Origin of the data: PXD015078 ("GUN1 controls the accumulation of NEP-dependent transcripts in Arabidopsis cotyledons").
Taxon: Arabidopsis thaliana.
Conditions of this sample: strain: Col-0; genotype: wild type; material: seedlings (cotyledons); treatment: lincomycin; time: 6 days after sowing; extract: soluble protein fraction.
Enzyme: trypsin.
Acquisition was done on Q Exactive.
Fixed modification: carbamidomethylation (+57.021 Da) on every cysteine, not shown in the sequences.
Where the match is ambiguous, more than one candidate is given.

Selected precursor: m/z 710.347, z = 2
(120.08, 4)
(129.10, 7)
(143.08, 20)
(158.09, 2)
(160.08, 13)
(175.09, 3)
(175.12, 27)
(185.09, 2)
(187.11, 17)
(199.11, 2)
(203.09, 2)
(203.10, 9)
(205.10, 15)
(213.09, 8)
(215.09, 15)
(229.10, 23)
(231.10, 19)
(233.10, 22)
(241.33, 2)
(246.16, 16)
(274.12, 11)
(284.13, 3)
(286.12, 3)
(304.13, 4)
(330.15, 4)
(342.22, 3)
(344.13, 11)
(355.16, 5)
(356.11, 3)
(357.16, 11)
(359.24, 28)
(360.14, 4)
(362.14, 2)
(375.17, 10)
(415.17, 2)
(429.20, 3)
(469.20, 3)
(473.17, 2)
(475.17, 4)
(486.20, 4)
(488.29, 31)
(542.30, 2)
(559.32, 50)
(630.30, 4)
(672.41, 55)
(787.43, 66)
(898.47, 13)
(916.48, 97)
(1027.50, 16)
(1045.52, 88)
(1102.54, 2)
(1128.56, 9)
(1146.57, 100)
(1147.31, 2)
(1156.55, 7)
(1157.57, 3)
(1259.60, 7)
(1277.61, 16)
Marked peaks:
| m/z | ion |
|---|---|
| 175.12 | y1+ |
| 246.16 | y2+ |
| 359.24 | y3+ |
| 488.29 | y4+ |
| 559.32 | y5+ |
| 672.41 | y6+ |
| 787.43 | y7+ |
| 916.48 | y8+ |
| 1045.52 | y9+ |
| 1146.57 | y10+ |
| 1277.61 | y11+ |
| 143.08 | b2+ |
| 274.12 | b3+ |
| 375.17 | b4+ |
| 158.09 | y1-NH3+ |
| 342.22 | y3-NH3+ |
| 898.47 | y8-H2O+ |
| 1128.56 | y10-H2O+ |
| 1259.60 | y11-H2O+ |
| 630.30 | y11-H2O++ |
| 357.16 | b4-H2O+ |
| 486.20 | b5-H2O+ |
| 175.09 | internal AM-CO |
| 203.09 | internal AM |
| 203.10 | internal TE-CO |
| 205.10 | internal MT-CO |
| 213.09 | internal TE-H2O |
| 215.09 | internal MT-H2O |
| 231.10 | internal TE |
| 233.10 | internal MT |
| 286.12 | internal AMT-H2O |
| 304.13 | internal AMT |
| 344.13 | internal MTE-H2O |
| 360.14 | internal TEE |
| 362.14 | internal MTE |
| 475.17 | internal TEED |
Leading candidate: AAMTEEDLAELAR
Probability: 99%
PTMs: none
Chemical formula: C58H98N16O23S
Monoisotopic mass: 1418.6711 Da
Explained intensity: 86%